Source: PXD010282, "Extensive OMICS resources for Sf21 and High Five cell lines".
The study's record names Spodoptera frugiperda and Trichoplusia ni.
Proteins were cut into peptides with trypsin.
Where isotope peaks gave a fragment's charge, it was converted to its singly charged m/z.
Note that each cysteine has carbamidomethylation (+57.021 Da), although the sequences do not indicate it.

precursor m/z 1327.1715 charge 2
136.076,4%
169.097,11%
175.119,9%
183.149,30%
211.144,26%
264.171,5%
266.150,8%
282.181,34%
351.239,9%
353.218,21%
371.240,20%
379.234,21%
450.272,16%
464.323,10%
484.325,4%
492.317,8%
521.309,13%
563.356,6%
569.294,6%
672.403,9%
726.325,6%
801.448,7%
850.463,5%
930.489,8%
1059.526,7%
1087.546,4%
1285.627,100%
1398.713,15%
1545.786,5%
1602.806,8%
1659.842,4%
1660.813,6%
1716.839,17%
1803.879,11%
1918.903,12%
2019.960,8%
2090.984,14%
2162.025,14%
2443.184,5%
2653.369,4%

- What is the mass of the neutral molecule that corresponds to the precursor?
  2652.328 Da; that is (m/z − 1.00728) times 2.

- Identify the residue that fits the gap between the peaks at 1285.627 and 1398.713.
  The two peaks differ by 113.086; this matches leucine or isoleucine (L/I), residue mass 113.084.

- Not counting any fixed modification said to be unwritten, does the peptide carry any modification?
  None to report.

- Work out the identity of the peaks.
  y1 (175.119); y3 (371.240); y4 (484.325); y6 (672.403); y7 (801.448); y8 (930.489); y9 (1059.526); y11 (1285.627); y12 (1398.713); y13 (1545.786); y14 (1602.806); y16 (1716.839); y17 (1803.879); y18 (1918.903); y19 (2019.960); y20 (2090.984); y21 (2162.025); y24 (2443.184); b2 (211.144); b3 (282.181); b4 (379.234); b5 (492.317); b6 (563.356); b9 (850.463); b3-18 (264.171); a2 (183.149); a4 (351.239); a5 (464.323); int(PA) (169.097); int(PAP) (266.150); int(APIA) (353.218); int(PAPIA) (450.272); int(PAPIAA) (521.309); int(PIAATD) (569.294)

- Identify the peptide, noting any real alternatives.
  IPAPIAATDSGGGFIPEEEESTLPVR
How sure: high, 99%

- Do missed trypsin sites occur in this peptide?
  No missed sites.

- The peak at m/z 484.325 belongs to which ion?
  The peak at m/z 484.325 comes from y4, that is, the last 4 residues (LPVR), charge 1+.

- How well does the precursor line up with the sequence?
  The mass error is +0.1 ppm, as the calculated m/z is 1327.1714.